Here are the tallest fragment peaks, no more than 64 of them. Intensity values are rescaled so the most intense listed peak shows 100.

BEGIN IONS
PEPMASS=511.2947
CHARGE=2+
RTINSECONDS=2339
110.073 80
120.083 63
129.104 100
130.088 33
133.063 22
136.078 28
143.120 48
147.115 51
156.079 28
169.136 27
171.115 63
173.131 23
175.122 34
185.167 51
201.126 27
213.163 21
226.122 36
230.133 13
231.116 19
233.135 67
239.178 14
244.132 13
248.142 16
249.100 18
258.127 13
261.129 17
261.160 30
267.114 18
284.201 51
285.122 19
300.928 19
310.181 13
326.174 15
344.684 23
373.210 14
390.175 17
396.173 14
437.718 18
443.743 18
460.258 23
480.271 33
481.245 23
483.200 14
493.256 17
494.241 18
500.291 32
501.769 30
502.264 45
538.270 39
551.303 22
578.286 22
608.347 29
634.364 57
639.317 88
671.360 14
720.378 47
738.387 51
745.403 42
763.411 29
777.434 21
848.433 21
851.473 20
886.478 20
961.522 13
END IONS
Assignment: VAIVTGPVEH
Chance of being right: 99%
Modified residues: none; Chemical formula: C46H76N12O14; Theoretical neutral mass: 1020.5604 Da; Precursor error: +14.1 ppm; Share of listed intensity explained: 30%; Bonds covered: 7 of 9; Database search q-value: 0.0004; Precursor neutral mass: 1020.575 Da; Specificity: one end was not made by the enzyme
Fragment annotation:
110.073	Imm-H
143.120	a2
156.079	y1
171.115	b2
267.114	y2-H2O
284.201	b3
285.122	y2
326.174	internal PVE
481.245	y4
538.270	y5
639.317	y6
720.378	y7-H2O
738.387	y7
851.473	y8

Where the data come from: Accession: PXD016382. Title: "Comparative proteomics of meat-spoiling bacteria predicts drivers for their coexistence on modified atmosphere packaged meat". Digestion enzyme: trypsin. Tandem mass spectra were obtained on Q Exactive HF-X by means of HCD fragmentation.